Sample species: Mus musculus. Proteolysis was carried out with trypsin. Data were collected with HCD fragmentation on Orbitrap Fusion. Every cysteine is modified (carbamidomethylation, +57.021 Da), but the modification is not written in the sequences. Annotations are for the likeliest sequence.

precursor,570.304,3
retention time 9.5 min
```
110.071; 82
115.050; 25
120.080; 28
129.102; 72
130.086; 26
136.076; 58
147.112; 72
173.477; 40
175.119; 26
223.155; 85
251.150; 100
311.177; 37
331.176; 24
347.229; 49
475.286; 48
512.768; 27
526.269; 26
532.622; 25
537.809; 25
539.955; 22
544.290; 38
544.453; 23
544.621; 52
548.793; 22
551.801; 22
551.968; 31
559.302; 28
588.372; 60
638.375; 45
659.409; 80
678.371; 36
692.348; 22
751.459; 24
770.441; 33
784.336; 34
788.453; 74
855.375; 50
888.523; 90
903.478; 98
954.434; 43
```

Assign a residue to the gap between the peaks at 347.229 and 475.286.
Observed difference: 128.057. Matching residue: glutamine (Q). Residue mass: 128.059.

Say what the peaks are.
147.112 y1 +K; 347.229 y3 +SL; 475.286 y4 +Q; 588.372 y5 +L; 659.409 y6 +A; 788.453 y7 +E; 903.478 y8 +D; 251.150 b2 +HL; 678.371 b5 +K[GG]GQ; 129.102 y1-18; 130.086 y1-17; 770.441 y7-18; 331.176 b5-17^2+; 223.155 a2; 110.071 immonium H

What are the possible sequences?
#1 HLK[GG]GQQDEALQSLK, very strong, 99%